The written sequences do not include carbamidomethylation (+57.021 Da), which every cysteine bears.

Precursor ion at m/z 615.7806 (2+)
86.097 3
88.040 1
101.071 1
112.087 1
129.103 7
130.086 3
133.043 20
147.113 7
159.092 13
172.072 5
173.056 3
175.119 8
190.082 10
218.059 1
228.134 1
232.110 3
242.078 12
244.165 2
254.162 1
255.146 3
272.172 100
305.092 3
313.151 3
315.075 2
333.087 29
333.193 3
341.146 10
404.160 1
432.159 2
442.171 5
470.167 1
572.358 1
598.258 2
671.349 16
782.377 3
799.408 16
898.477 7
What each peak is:
175.119 → y1
272.172 → y2
671.349 → y6
799.408 → y7
898.477 → y8
173.056 → b2
333.087 → b3
432.159 → b4
254.162 → y2-H2O
255.146 → y2-NH3
782.377 → y7-NH3
315.075 → b3-H2O
88.040 → a1
305.092 → a3
404.160 → a4
172.072 → GN internal
218.059 → GC internal
228.134 → VQ internal
86.097 → immonium L/I
101.071 → immonium Q
112.087 → immonium R-NH3
133.043 → immonium C(cam)
What it could be:
* DGCVQGNLDPR [0.99]
Modifications: only the fixed ones | Intensity explained: 74% | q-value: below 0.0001 | From protein: Uroporphyrinogen decarboxylase (hemE, A1B852) | Taxon: Paracoccus denitrificans | Stretches of unproven order: D1-G2, G6-D9

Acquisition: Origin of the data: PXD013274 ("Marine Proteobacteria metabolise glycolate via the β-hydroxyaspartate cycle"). The sample was sourced from Paracoccus denitrificans PD1222. Protein digestion was performed with trypsin. Data were collected on Q Exactive.